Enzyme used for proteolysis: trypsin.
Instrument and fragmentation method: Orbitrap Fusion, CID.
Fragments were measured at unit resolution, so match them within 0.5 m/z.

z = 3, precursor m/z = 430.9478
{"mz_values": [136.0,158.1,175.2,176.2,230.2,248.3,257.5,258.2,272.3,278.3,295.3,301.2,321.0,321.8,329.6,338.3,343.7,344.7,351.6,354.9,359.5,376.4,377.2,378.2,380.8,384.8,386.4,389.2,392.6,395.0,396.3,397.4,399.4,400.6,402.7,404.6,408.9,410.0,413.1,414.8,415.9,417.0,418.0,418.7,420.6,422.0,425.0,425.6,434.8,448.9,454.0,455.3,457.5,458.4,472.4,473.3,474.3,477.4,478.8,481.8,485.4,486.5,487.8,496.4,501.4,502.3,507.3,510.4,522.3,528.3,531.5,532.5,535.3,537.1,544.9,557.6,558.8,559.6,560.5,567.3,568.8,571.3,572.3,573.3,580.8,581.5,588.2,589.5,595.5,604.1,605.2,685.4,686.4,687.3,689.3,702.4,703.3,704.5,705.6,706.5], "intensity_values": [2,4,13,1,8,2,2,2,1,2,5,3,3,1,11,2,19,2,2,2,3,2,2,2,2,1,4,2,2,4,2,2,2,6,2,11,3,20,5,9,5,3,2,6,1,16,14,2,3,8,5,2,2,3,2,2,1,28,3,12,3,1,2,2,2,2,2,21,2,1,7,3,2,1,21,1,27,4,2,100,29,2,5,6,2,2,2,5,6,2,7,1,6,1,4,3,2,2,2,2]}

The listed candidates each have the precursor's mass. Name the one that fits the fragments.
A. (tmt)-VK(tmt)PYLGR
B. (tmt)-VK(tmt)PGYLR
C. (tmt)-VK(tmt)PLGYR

Select C ((tmt)-VK(tmt)PLGYR). Count of matched b and y ions: 9 for A, 10 for B and 12 for C.

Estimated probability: 0.95
Interpreted peaks: 175.2 (y1), 605.2 (y5), 481.8 (y6²⁺), 686.4 (b2), 343.7 (b2²⁺), 448.9 (b4²⁺), 477.4 (b5²⁺), 558.8 (b6²⁺), 301.2 (a1), 425.0 (precursor-H2O³⁺), 687.3 (b2 M+1)